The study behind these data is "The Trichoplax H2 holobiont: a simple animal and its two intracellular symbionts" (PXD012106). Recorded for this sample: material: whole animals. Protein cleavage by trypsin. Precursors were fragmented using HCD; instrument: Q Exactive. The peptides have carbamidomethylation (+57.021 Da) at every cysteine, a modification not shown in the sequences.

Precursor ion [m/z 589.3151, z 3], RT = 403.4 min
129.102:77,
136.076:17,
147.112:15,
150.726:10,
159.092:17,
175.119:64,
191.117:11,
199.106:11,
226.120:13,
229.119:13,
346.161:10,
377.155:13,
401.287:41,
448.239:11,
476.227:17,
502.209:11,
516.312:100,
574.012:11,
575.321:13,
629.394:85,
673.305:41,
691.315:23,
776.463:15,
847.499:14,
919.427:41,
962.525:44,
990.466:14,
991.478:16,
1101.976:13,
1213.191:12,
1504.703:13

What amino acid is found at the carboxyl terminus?
Arginine, i.e. R.

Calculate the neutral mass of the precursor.
Evaluating 3 × (m/z − 1.00728) gives 1764.923 Da.

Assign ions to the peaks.
175.119 (y1), 229.119 (int(LD)), 346.161 (b6(2+)), 377.155 (b3), 401.287 (y3), 476.227 (b4), 516.312 (y4), 629.394 (y5), 673.305 (b6-H2O), 691.315 (b6), 776.463 (y6), 847.499 (y7), 919.427 (b8), 962.525 (y8), 990.466 (b9), 991.478 (b9 iso1)

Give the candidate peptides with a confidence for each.
[Gln->pyro-Glu]-QQHVNTLDAFLDLIR
Match probability: 99%

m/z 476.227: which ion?
Peak at m/z 476.227, assigned b4: the first 4 residues (QQHV), charge 1+.

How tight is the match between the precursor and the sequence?
The calculated m/z comes out at 589.3126, for an error of +4.3 ppm.

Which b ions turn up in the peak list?
b3, b4, b6, b8 and b9.